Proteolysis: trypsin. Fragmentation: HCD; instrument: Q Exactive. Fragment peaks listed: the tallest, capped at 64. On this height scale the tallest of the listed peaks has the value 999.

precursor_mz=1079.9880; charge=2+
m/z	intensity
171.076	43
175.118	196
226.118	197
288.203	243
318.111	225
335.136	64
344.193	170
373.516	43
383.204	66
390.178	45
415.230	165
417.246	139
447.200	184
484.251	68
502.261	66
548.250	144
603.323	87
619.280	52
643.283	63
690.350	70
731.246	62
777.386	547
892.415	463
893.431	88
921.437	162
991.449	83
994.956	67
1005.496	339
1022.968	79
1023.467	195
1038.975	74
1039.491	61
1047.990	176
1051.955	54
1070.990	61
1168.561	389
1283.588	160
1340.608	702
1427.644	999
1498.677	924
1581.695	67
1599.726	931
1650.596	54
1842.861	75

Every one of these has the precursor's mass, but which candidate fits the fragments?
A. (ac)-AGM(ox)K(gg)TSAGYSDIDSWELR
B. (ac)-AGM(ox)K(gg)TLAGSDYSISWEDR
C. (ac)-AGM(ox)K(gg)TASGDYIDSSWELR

The answer is C. Match counts for b and y ions: 14 for A, 9 for B and 19 for C.

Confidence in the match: 0.99
Peaks accounted for: 171.08 = b2, 175.12 = y1, 288.20 = y2, 318.11 = b3, 344.19 = internal K(gg)T, 390.18 = internal M(ox)K(gg), 415.23 = internal K(gg)TA, 417.25 = y3, 447.20 = internal GM(ox)K(gg), 502.26 = internal K(gg)TAS, 548.25 = internal GM(ox)K(gg)T, 603.32 = y4, 643.28 = b5-H2O, 690.35 = y5, 777.39 = y6, 892.42 = y7, 921.44 = y15^2+, 994.96 = y16^2+, 1005.50 = y8, 1023.47 = y17^2+, 1047.99 = precursor-CH4SO^2+, 1070.99 = precursor-H2O^2+, 1168.56 = y9, 1283.59 = y10, 1340.61 = y11, 1427.64 = y12, 1498.68 = y13, 1599.73 = y14